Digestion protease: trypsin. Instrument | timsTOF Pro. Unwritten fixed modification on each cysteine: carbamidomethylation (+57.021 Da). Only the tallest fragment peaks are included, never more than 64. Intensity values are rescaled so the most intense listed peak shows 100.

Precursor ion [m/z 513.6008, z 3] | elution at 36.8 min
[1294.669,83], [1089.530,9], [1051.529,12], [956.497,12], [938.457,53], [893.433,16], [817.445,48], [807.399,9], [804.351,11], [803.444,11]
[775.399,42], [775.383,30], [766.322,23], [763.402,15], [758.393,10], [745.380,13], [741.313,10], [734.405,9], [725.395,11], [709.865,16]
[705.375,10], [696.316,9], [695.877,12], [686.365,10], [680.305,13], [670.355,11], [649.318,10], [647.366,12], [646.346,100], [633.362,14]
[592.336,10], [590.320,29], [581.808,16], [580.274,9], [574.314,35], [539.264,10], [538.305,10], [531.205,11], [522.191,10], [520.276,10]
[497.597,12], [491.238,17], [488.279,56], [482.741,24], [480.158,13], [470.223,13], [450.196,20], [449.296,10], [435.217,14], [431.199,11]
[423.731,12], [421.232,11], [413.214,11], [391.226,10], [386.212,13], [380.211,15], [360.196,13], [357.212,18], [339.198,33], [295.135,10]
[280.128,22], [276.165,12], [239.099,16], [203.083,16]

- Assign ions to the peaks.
    646.35 y7+
  1294.67 y12+
  488.28 y5+
  938.46 y9+
  775.40 y8+
  590.32 y11++
  482.74 b8++
  357.21 y4-NH3+
  581.81 y11-NH3++
  893.43 b7+
  1051.53 b9+
  695.88 y13-NH3++
  520.28 int DKLY

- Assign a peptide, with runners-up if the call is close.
  MIDKLYEASNAGVK
Estimated confidence: 99%

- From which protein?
  Polyphosphate kinase (ppk, A0A1M5IBI1), residues 541 to 554.